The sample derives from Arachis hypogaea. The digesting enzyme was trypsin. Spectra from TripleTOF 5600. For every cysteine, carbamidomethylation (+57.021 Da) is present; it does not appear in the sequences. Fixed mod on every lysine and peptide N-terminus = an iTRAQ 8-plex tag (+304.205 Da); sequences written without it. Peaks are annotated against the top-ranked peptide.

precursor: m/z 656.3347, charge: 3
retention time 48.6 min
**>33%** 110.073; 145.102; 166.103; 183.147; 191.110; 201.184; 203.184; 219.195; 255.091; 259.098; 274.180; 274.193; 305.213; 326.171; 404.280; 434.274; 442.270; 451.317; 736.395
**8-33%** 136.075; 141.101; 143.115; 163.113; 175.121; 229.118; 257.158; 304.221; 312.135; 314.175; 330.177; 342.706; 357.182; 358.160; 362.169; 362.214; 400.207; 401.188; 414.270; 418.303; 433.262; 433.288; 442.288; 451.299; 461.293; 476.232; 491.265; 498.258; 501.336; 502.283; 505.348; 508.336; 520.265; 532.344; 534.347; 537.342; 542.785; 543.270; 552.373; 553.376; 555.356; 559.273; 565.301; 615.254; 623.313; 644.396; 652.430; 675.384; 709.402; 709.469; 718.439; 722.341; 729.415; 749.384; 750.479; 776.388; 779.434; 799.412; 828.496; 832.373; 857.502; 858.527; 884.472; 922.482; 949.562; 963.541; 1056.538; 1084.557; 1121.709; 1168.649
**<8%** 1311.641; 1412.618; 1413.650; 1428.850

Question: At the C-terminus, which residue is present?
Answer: Residue: arginine (R).

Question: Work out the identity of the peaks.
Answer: y(1) at 175.121, y(2) at 274.193, y(5) at 623.313, y(6) at 736.395, b(1) at 442.270, b(2) at 555.356, b(3)++ at 342.706, b(4) at 799.412, b(7) at 1084.557, b(7)++ at 542.785, y(2)-NH3 at 257.158, b(2)-H2O at 537.342, a(1) at 414.270, imm(H) at 110.073, intact tag at 305.213

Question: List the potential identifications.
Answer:
1) HLEDLGDFLFSDVR (99%)

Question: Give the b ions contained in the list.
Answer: b1, b2, b3, b4 and b7.

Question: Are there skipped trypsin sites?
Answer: No.